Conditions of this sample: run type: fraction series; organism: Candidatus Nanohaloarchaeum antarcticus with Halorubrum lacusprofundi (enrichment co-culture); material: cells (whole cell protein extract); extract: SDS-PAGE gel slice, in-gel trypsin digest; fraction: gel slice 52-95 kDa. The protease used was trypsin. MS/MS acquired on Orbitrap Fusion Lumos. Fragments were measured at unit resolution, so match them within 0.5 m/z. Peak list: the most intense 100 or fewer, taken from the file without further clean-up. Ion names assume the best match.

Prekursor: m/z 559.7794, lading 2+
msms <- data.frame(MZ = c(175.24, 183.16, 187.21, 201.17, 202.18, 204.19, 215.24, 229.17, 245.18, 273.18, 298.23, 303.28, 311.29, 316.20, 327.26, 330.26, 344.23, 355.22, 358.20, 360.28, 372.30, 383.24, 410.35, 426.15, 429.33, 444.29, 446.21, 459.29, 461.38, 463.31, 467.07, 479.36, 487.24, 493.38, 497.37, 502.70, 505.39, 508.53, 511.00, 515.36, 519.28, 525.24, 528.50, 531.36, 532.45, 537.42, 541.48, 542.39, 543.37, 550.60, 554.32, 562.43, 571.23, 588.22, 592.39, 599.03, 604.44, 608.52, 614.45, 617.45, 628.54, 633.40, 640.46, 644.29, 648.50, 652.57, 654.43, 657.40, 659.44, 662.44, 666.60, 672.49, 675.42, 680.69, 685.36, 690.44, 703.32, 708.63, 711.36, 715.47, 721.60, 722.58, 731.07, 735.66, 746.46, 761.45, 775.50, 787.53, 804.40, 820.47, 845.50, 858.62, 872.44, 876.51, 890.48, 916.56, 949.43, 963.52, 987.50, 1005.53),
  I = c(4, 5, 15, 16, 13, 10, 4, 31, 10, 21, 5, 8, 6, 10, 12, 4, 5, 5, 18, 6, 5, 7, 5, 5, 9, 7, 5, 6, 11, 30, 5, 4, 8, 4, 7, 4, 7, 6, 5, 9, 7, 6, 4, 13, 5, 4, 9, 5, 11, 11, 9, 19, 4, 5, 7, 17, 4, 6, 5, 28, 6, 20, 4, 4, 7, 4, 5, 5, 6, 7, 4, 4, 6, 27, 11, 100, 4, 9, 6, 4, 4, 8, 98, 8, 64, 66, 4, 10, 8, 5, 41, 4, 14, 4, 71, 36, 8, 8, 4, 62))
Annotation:
204.19: y2
303.28: y3
463.31: y4
562.43: y5
633.40: y6
690.44: y7
761.45: y8
890.48: y9
1005.53: y10
229.17: b2
358.20: b3
429.33: b4
187.21: y2-17
872.44: y9-18
987.50: y10-18
201.17: a2
330.26: a3
Ranked matches:
1) LDEAGAVC[Carbamidomethyl]VGK (99%)
Mods: carbamidomethylation on C8
Elemental formula: C46H79N13O17S
Monoisotopic mass: 1117.5438 Da
Precursor error: +0.4 ppm
Backbone bonds with an ion: 9 of 10
Observed mass: 1117.544 Da
Residues the ladder does not order: G10-K11